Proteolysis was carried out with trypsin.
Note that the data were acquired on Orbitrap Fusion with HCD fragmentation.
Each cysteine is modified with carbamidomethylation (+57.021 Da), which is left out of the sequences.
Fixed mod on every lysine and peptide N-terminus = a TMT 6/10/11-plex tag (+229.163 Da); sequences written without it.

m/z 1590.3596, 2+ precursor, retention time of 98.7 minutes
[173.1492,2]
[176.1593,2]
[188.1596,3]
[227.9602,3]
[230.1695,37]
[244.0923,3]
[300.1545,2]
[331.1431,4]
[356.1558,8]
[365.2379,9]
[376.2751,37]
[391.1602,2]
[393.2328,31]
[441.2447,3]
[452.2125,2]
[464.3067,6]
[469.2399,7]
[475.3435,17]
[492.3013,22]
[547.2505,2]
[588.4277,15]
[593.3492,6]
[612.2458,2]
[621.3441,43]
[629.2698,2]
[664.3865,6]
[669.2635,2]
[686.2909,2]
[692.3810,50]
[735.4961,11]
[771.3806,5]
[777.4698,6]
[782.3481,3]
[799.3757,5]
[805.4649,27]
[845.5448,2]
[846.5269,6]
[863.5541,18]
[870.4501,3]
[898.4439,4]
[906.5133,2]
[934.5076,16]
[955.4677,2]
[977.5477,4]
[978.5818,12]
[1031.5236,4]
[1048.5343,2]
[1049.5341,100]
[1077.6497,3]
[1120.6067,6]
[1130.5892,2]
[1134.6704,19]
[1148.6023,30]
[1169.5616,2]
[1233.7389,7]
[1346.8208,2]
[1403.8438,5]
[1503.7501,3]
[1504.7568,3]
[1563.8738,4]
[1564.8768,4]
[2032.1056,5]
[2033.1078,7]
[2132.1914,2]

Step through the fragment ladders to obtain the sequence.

Given a precursor m/z of 1590.3596 and a charge of 2+, the neutral mass equals 3178.705 Da.

y series | from C-terminus | start H2O + H+ (19.018):
y1 376.2751: +357.2573 = K(+229.16)
y2 475.3435: +99.0684 = V
y3 588.4277: +113.0842 = L/I
y4 735.4961: +147.0684 = F
y5 863.5541: +128.0580 = Q
y6 978.5818: +115.0277 = D
y7 1077.6497: +99.0679 = V
y8 1134.6704: +57.0207 = G
y9 1233.7389: +99.0685 = V
y10 1346.8208: +113.0819 = L/I
y11 1403.8438: +57.0230 = G
y12 1563.8738: +160.0300 = C(+57.02)
y? 2032.1056: +468.2318 = an unresolved gap
From the end of the y ladder to the whole peptide (MH+): 1147.61 = an unresolved gap

b ladder as read from the N-terminus, with a proton (1.007) as the base:
b1 393.2328: +392.2255 = Y with the terminal +229.16
b2 492.3013: +99.0685 = V
b3 621.3441: +129.0428 = E
b4 692.3810: +71.0369 = A
b5 805.4649: +113.0839 = L/I
b6 934.5076: +129.0427 = E
b7 1049.5341: +115.0265 = D
b8 1148.6023: +99.0682 = V
b? 1503.7501: +355.1478 = an unresolved gap

Joining the ladders at b 1503.7501 and y 1563.8738: 113.10 = L/I

Sequence with mass gaps: YVEALEDV{355.1478}LCGLVGVDQFLVK. L = Leu or Ile.

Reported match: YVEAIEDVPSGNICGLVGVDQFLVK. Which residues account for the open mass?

355.1478: PSGN, 355.149 by calculation
Total: 3178.699 Da calculated, 3178.705 Da from the precursor.

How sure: 0.99
Fragment assignments:
| m/z | ion |
|---|---|
| 230.1695 | whole tag |
| 244.0923 | int(DQ) |
| 300.1545 | int(VEA) |
| 331.1431 | int(ICG) |
| 356.1558 | int(PSGN) |
| 365.2379 | a1 |
| 376.2751 | y1 |
| 391.1602 | int(DQF) |
| 393.2328 | b1 |
| 464.3067 | a2 |
| 469.2399 | int(PSGNI) |
| 475.3435 | y2 |
| 492.3013 | b2 |
| 588.4277 | y3 |
| 593.3492 | a3 |
| 621.3441 | b3 |
| 629.2698 | int(PSGNIC) |
| 664.3865 | a4 |
| 692.3810 | b4 |
| 735.4961 | y4 |
| 777.4698 | a5 |
| 805.4649 | b5 |
| 846.5269 | y5-NH3 |
| 863.5541 | y5 |
| 906.5133 | a6 |
| 934.5076 | b6 |
| 978.5818 | y6 |
| 1031.5236 | b7-H2O |
| 1049.5341 | b7 |
| 1077.6497 | y7 |
| 1120.6067 | a8 |
| 1130.5892 | b8-H2O |
| 1134.6704 | y8 |
| 1148.6023 | b8 |
| 1233.7389 | y9 |
| 1346.8208 | y10 |
| 1403.8438 | y11 |
| 1503.7501 | b12 |
| 1504.7568 | b12 13C |
| 1563.8738 | y12 |
| 1564.8768 | y12 13C |
| 2032.1056 | y17 |
| 2033.1078 | y17 13C |